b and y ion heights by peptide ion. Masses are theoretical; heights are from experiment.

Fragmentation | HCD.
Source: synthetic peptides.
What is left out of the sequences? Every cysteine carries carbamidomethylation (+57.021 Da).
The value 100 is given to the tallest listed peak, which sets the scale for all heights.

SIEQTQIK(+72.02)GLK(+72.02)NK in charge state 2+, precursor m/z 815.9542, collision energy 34
{147.113, 2} (y1)
{201.123, 3} (b2)
{261.156, 2} (y2)
{330.166, 8} (b3)
{631.377, 79} (y5)
{685.880, 2} (b11²⁺)
{687.331, 5} (b6)
{800.415, 4} (b7)
{831.493, 100} (y6)
{944.578, 100} (y7)
{1000.531, 1} (b8)
{1170.636, 8} (b10)
{1370.753, 6} (b11)

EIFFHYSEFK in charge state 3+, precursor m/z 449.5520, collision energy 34
{147.113, 66} (y1)
{212.116, 8} (y3²⁺)
{243.134, 8} (b2)
{294.181, 86} (y2)
{337.163, 10} (y5²⁺)
{405.693, 100} (y6²⁺)
{479.227, 29} (y7²⁺)
{510.256, 38} (y4)
{552.761, 14} (y8²⁺)
{673.319, 97} (y5)
{674.330, 39} (b5)
{810.378, 55} (y6)
{957.446, 10} (y7)

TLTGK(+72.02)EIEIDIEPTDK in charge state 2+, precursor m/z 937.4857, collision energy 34
{147.113, 11} (y1)
{215.139, 30} (b2)
{262.140, 12} (y2)
{316.187, 7} (b3)
{363.187, 8} (y3)
{373.208, 2} (b4)
{460.240, 100} (y4)
{573.324, 4} (b5)
{589.283, 18} (y5)
{702.367, 20} (y6)
{815.451, 4} (b7)
{817.394, 19} (y7)
{930.478, 21} (y8)
{944.494, 3} (b8)
{1059.520, 28} (y9)
{1172.604, 25} (y10)
{1301.647, 20} (y11)
{1558.785, 6} (y13)
{1659.832, 3} (y14)

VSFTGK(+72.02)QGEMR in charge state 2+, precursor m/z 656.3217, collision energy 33
{175.119, 74} (y1)
{187.108, 38} (b2)
{306.159, 40} (y2)
{334.176, 5} (b3)
{410.703, 4} (y6²⁺)
{435.224, 6} (b4)
{489.737, 8} (y8²⁺)
{492.223, 52} (y4)
{620.282, 67} (y5)
{820.398, 20} (y6)
{877.420, 100} (y7)
{978.467, 64} (y8)
{1125.536, 17} (y9)
{1212.568, 7} (y10)

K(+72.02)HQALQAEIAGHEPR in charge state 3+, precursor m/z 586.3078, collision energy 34
{175.119, 14} (y1)
{233.624, 2} (b3²⁺)
{269.143, 2} (b4²⁺)
{269.640, 16} (y4²⁺)
{272.172, 71} (y2)
{298.151, 13} (y5²⁺)
{325.685, 6} (b5²⁺)
{333.670, 23} (y6²⁺)
{338.182, 56} (b2)
{389.714, 24} (b6²⁺)
{390.212, 18} (y7²⁺)
{401.214, 10} (y3)
{425.233, 23} (b7²⁺)
{454.733, 2} (y8²⁺)
{466.241, 16} (b3)
{489.754, 9} (b8²⁺)
{490.251, 7} (y9²⁺)
{537.278, 37} (b4)
{538.273, 22} (y4)
{554.281, 3} (y10²⁺)
{595.295, 77} (y5)
{610.823, 3} (y11²⁺)
{646.341, 5} (y12²⁺)
{650.362, 44} (b5)
{666.332, 100} (y6)
{678.855, 2} (b12²⁺)
{710.371, 6} (y13²⁺)
{743.376, 5} (b13²⁺)
{778.421, 24} (b6)
{778.900, 3} (y14²⁺)
{779.416, 61} (y7)
{849.458, 26} (b7)
{908.458, 29} (y8)
{978.500, 55} (b8)
{979.496, 54} (y9)
{1091.584, 5} (b9)
{1107.554, 9} (y10)
{1162.621, 3} (b10)
{1219.643, 4} (b11)
{1220.638, 6} (y11)
{1291.675, 3} (y12)

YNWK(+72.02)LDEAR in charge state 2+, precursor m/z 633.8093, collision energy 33
{175.119, 18} (y1)
{246.156, 30} (y2)
{278.114, 40} (b2)
{375.199, 33} (y3)
{402.217, 1} (y6²⁺)
{464.193, 10} (b3)
{490.226, 39} (y4)
{495.256, 12} (y7²⁺)
{552.278, 1} (y8²⁺)
{603.310, 100} (y5)
{664.309, 1} (b4)
{777.393, 1} (b5)
{803.426, 92} (y6)
{989.505, 89} (y7)
{1103.548, 18} (y8)

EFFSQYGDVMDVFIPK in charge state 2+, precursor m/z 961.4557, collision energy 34
{147.113, 18} (y1)
{244.166, 100} (y2)
{277.118, 50} (b2)
{357.250, 13} (y3)
{424.187, 8} (b3)
{504.318, 10} (y4)
{511.219, 4} (b4)
{603.386, 7} (y5)
{639.277, 2} (b5)
{718.413, 5} (y6)
{849.454, 8} (y7)
{948.522, 5} (y8)
{1063.549, 7} (y9)
{1120.571, 16} (y10)
{1283.634, 16} (y11)
{1319.525, 2} (b11)
{1411.693, 2} (y12)
{1498.725, 7} (y13)

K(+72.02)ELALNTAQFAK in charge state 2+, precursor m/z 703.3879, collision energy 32
{147.113, 22} (y1)
{218.150, 15} (y2)
{330.166, 100} (b2)
{365.218, 23} (y3)
{390.206, 1} (y7²⁺)
{421.735, 1} (b7²⁺)
{443.250, 72} (b3)
{446.748, 1} (y8²⁺)
{457.253, 1} (b8²⁺)
{482.267, 1} (y9²⁺)
{493.277, 15} (y4)
{514.287, 18} (b4)
{538.809, 1} (y10²⁺)
{564.314, 16} (y5)
{594.817, 2} (b10²⁺)
{603.330, 1} (y11²⁺)
{627.371, 5} (b5)
{630.335, 2} (b11²⁺)
{665.362, 17} (y6)
{741.414, 1} (b6)
{779.405, 43} (y7)
{842.462, 4} (b7)
{892.489, 41} (y8)
{913.499, 4} (b8)
{963.526, 53} (y9)
{1041.557, 1} (b9)
{1076.610, 82} (y10)
{1188.626, 6} (b10)
{1205.652, 18} (y11)

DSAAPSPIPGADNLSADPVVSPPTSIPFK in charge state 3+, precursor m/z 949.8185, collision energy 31
{147.113, 62} (y1)
{274.103, 64} (b3)
{345.140, 30} (b4)
{391.234, 96} (y3)
{395.229, 75} (y7²⁺)
{442.193, 2} (b5)
{443.755, 7} (y8²⁺)
{487.271, 2} (y9²⁺)
{504.318, 6} (y4)
{529.225, 3} (b6)
{634.866, 18} (y12²⁺)
{739.362, 9} (b8)
{789.451, 14} (y7)
{886.503, 100} (y8)
{964.473, 6} (b11)
{973.535, 58} (y9)
{1072.604, 44} (y10)
{1193.543, 5} (b13)
{1252.158, 13} (y25²⁺)
{1268.725, 41} (y12)
{1306.627, 4} (b14)
{1383.752, 25} (y13)
{1579.724, 4} (b17)

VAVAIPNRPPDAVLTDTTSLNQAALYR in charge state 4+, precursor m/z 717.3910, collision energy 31
{171.113, 92} (b2)
{175.119, 63} (y1)
{261.655, 2} (y4²⁺)
{270.181, 70} (b3)
{338.182, 30} (y2)
{341.218, 100} (b4)
{361.203, 6} (y6²⁺)
{411.253, 1} (b8²⁺)
{418.225, 10} (y7²⁺)
{451.266, 28} (y3)
{454.302, 37} (b5)
{518.283, 11} (y9²⁺)
{522.303, 57} (y4)
{551.355, 2} (b6)
{565.819, 7} (b11²⁺)
{593.341, 69} (y5)
{619.330, 3} (y11²⁺)
{676.844, 1} (y12²⁺)
{707.414, 3} (b14²⁺)
{721.399, 55} (y6)
{727.368, 1} (y13²⁺)
{783.910, 1} (y14²⁺)
{815.452, 3} (b16²⁺)
{833.444, 2} (y15²⁺)
{835.442, 93} (y7)
{866.461, 2} (y24³⁺)
{926.476, 1} (y17²⁺)
{948.526, 21} (y8)
{1023.529, 1} (y19²⁺)
{1035.558, 38} (y9)
{1073.579, 3} (b21²⁺)
{1101.579, 3} (y20²⁺)
{1136.606, 12} (y10)
{1137.608, 10} (b22²⁺)
{1207.127, 2} (y22²⁺)
{1208.645, 3} (b24²⁺)
{1237.654, 10} (y11)
{1263.669, 1} (y23²⁺)
{1300.737, 3} (b13)
{1352.680, 4} (y12)
{1413.821, 2} (b14)
{1453.728, 2} (y13)
{1566.812, 1} (y14)

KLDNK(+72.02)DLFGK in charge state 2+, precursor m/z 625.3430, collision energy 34
{147.113, 60} (y1)
{204.134, 100} (y2)
{242.186, 14} (b2)
{351.203, 55} (y3)
{357.213, 16} (b3)
{393.703, 10} (b6²⁺)
{464.287, 33} (y4)
{579.314, 18} (y5)
{671.372, 8} (b5)
{779.430, 16} (y6)
{786.399, 33} (b6)
{893.473, 34} (y7)
{899.483, 29} (b7)
{1008.500, 80} (y8)
{1046.552, 20} (b8)
{1121.584, 59} (y9)

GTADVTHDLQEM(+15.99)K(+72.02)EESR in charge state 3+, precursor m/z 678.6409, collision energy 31
{159.076, 100} (b2)
{175.119, 74} (y1)
{230.114, 14} (b3)
{262.151, 84} (y2)
{345.140, 16} (b4)
{360.680, 13} (y5²⁺)
{391.194, 71} (y3)
{434.197, 20} (y6²⁺)
{444.209, 5} (b5)
{455.717, 9} (b9²⁺)
{498.719, 11} (y7²⁺)
{519.746, 5} (b10²⁺)
{520.236, 70} (y4)
{545.257, 13} (b6)
{562.748, 2} (y8²⁺)
{584.267, 5} (b11²⁺)
{619.290, 4} (y9²⁺)
{682.315, 1} (b7)
{720.352, 70} (y5)
{745.333, 25} (y11²⁺)
{757.843, 1} (b13²⁺)
{795.857, 26} (y12²⁺)
{797.342, 27} (b8)
{845.391, 7} (y13²⁺)
{867.388, 45} (y6)
{902.905, 35} (y14²⁺)
{910.427, 34} (b9)
{930.402, 21} (b16²⁺)
{938.423, 60} (y15²⁺)
{996.430, 39} (y7)
{1038.485, 8} (b10)
{1124.489, 10} (y8)
{1167.528, 10} (b11)
{1237.573, 12} (y9)
{1314.563, 1} (b12)
{1352.600, 22} (y10)
{1489.659, 5} (y11)
{1590.706, 4} (y12)

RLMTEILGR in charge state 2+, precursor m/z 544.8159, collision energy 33
{175.119, 100} (y1)
{232.140, 8} (y2)
{270.192, 4} (b2)
{345.224, 6} (y3)
{401.233, 6} (b3)
{458.309, 30} (y4)
{587.351, 6} (y5)
{631.323, 53} (b5)
{688.399, 17} (y6)
{744.407, 45} (b6)
{819.439, 37} (y7)
{857.491, 29} (b7)
{914.513, 34} (b8)
{932.523, 66} (y8)